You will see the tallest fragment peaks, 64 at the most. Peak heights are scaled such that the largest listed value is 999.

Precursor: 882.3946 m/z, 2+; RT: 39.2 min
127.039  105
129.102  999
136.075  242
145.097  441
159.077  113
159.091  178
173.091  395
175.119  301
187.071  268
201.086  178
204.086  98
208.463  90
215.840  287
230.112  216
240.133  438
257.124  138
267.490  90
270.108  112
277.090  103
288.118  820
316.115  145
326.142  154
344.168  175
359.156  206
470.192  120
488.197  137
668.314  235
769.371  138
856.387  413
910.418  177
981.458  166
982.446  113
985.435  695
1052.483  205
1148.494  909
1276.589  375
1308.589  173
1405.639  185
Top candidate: TADAEKYESTSGYWR - high
PTMs: none
Matched intensity: 66%
Backbone bonds with an ion: 10 of 14
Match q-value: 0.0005
Protein match: Alpha-1,2-mannosidase family protein, putative (AFUA_1G10790, Q4WT26)
Protein positions: 515-529
Order not shown by the fragments: T1-A2, S11-W14
Peak annotations: 175.119 y1+; 668.314 y5+; 769.371 y6+; 856.387 y7+; 985.435 y8+; 1148.494 y9+; 1276.589 y10+; 1405.639 y11+; 173.091 b2+; 288.118 b3+; 359.156 b4+; 488.197 b5+; 344.168 y2-NH3+; 270.108 b3-H2O+; 470.192 b5-H2O+; 145.097 a2+; 159.077 internal AD-CO; 187.071 internal AD; 201.086 internal AE; 316.115 internal DAE; 136.075 Y immonium; 159.091 W immonium

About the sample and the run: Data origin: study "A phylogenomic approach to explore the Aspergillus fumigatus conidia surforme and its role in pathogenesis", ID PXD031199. Proteolysis: trypsin. Note that the instrument was Q Exactive HF.